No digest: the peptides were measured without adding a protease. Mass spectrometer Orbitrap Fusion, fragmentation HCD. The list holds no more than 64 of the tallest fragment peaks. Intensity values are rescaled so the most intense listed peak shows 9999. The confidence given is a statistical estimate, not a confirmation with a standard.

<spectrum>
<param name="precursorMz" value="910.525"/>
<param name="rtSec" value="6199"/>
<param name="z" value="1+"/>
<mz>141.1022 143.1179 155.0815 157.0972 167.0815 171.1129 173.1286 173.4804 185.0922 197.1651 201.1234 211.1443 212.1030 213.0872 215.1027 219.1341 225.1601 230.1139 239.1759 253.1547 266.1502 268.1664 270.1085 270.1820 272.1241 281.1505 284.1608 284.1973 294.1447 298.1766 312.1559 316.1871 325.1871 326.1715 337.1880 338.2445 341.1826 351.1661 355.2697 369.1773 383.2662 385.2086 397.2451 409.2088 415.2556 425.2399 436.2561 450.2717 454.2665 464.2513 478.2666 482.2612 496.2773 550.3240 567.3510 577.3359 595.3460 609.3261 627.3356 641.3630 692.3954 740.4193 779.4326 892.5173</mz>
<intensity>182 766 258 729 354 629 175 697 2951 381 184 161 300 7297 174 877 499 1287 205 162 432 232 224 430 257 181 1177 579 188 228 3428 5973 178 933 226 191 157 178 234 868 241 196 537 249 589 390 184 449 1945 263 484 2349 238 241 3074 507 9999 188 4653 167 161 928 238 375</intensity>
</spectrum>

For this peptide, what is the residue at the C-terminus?
L/I (leucine or isoleucine).

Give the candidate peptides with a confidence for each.
GLLPDVPSL
Assignment confidence: 99%

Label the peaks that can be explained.
143.1179 is a2 | 157.0972 is internal PS-CO | 167.0815 is internal PS-H2O | 171.1129 is b2 | 185.0922 is internal PS | 201.1234 is y2-H2O | 211.1443 is internal LP | 213.0872 is internal PD | 215.1027 is internal DV | 219.1341 is y2 | 266.1502 is internal VPS-H2O | 284.1608 is internal VPS | 284.1973 is b3 | 298.1766 is y3-H2O | 312.1559 is internal PDV | 316.1871 is y3 | 326.1715 is internal LPD | 397.2451 is y4-H2O | 409.2088 is internal PDVP | 415.2556 is y4 | 425.2399 is internal LPDV | 478.2666 is b5-H2O | 496.2773 is b5 | 567.3510 is a6 | 577.3359 is b6-H2O | 595.3460 is b6 | 609.3261 is y6-H2O | 627.3356 is y6 | 692.3954 is b7 | 740.4193 is y7 | 779.4326 is b8 | 892.5173 is prec-H2O

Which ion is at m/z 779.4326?
m/z 779.4326: b8, the first 8 residues (GLLPDVPS), charge 1+.